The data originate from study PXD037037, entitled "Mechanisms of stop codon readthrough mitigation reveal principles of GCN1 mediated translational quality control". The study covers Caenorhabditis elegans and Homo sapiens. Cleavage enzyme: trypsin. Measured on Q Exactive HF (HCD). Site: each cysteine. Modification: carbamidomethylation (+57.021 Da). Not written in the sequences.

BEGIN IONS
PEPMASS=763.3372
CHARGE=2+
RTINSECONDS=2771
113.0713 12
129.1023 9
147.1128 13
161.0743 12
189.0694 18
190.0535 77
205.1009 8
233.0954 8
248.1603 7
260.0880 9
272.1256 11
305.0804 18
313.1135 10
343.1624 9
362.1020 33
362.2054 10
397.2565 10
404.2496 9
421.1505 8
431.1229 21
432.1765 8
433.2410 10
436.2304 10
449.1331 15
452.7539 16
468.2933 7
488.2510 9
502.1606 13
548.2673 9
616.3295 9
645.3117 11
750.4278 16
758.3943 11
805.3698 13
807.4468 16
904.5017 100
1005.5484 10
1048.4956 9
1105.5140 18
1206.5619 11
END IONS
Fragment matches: 147.11: y1 +K | 362.21: y3 +SQ | 433.24: y4 +A | 548.27: y5 +D | 805.37: y7 +EQ | 1048.50: y10 +GSV | 1105.51: y11 +G | 1206.56: y12 +T | 189.07: b2 +GM | 129.10: y1-H2O | 161.07: a2
Ranked matches:
  GMMTGGSVEQDASQK | 99%
Mods: none; Monoisotopic mass: 1524.6548 Da; Precursor mass error: +3.3 ppm; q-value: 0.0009; Measured neutral mass: 1524.660 Da; Termini: one end was not made by the enzyme